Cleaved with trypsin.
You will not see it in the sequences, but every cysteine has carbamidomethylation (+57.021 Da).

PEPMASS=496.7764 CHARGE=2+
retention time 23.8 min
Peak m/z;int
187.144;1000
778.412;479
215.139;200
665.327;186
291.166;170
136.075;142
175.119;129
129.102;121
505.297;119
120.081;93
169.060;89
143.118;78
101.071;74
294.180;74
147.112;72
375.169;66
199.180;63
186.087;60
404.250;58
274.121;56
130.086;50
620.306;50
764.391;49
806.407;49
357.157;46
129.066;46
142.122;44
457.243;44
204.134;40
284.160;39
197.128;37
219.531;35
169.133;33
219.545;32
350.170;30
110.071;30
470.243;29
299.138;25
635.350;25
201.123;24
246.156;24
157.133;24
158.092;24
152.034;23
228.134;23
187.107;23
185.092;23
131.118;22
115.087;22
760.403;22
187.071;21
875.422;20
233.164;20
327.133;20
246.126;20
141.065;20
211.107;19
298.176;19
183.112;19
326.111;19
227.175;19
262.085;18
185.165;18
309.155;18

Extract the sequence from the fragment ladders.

The uncharged mass of the precursor at m/z 496.7764 (2+) is 991.538 Da.

y-ion ladder, read starting at the C-terminus, from H2O plus a proton (19.018):
y1 147.112: +128.094 = K
y2 204.134: +57.022 = G
y3 291.166: +87.032 = S
y4 404.250: +113.084 = L/I
y5 505.297: +101.047 = T
y6 665.327: +160.030 = C(+57.02)
y7 778.412: +113.085 = L/I
Between the last y ion and the whole peptide (MH+): 214.13 = possibly L/I + T (order not shown)

The steps fix <gap 214.13>LCTLSGK, where a mass stands for residues that they leave open. Mass does not tell L from I, so L stands for either.

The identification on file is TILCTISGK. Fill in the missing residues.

TI accounts for the 214.13 gap (calc. 214.132).
The whole peptide comes to 991.537 Da, against 991.538 measured.

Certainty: 99%
Peak identities:
| m/z | ion |
|---|---|
| 129.102 | y1-H2O |
| 130.086 | y1-NH3 |
| 147.112 | y1 |
| 183.112 | int IS-H2O |
| 187.107 | y2-NH3 |
| 187.144 | a2 |
| 197.128 | b2-H2O |
| 199.180 | int IL-CO |
| 201.123 | int IS |
| 204.134 | y2 |
| 215.139 | b2 |
| 227.175 | int IL |
| 246.126 | int LC-CO |
| 262.085 | int CT |
| 274.121 | int LC |
| 291.166 | y3 |
| 357.157 | int LCT-H2O |
| 375.169 | int LCT |
| 404.250 | y4 |
| 470.243 | b4-H2O |
| 505.297 | y5 |
| 665.327 | y6 |
| 760.403 | y7-H2O |
| 778.412 | y7 |